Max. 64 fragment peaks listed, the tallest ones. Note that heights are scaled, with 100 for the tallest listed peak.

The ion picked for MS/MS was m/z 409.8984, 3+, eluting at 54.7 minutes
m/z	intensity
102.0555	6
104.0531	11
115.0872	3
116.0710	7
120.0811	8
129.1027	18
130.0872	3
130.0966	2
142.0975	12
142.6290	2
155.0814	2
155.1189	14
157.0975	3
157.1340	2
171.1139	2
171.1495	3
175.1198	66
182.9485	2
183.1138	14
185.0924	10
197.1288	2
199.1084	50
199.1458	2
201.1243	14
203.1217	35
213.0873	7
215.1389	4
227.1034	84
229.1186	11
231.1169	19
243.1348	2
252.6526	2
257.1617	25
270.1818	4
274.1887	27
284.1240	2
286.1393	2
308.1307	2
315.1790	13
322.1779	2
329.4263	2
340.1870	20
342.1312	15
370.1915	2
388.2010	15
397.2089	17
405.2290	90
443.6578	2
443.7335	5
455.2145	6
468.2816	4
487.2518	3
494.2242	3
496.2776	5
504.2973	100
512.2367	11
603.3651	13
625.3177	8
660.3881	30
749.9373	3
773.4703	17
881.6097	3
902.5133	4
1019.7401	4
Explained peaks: 175.1198 y1 +R, 274.1887 y2 +V, 405.2290 y3 +M, 504.2973 y4 +V, 252.6526 y4 2+, 603.3651 y5 +V, 660.3881 y6 +G, 773.4703 y7 +L, 902.5133 y8 +E, 229.1186 b2 +ID, 455.2145 b4 +PE, 625.3177 b6 +LG, 257.1617 y2-NH3, 388.2010 y3-NH3, 201.1243 a2, 129.1027 GV-CO internal, 157.0975 GV internal, 171.1139 LG internal, 171.1495 VV-CO internal, 185.0924 DP-CO internal, 199.1084 PE-CO internal, 199.1458 VV internal, 203.1217 VM-CO internal, 213.0873 DP internal, 215.1389 EL-CO internal, 227.1034 PE internal, 231.1169 VM internal, 243.1348 EL internal, 270.1818 LGV internal, 322.1779 PEL-H2O internal, 340.1870 PEL internal, 342.1312 DPE internal, 397.2089 PELG internal, 496.2776 PELGV internal, 102.0555 immonium E, 104.0531 immonium M
Hits:
1. IDPELGVVMVR, 99%
Monoisotopic mass: 1226.6693 Da
Bonds covered: 9 of 10
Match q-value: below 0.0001
Measured neutral mass: 1226.673 Da

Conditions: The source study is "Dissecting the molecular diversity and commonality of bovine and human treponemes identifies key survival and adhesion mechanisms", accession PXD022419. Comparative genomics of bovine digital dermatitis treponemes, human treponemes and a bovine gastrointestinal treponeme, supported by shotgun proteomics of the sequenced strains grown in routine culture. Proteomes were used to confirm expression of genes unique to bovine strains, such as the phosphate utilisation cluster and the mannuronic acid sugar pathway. Recorded for this sample: material: cell pellet. enzyme=trypsin. Analysis was carried out on Q Exactive.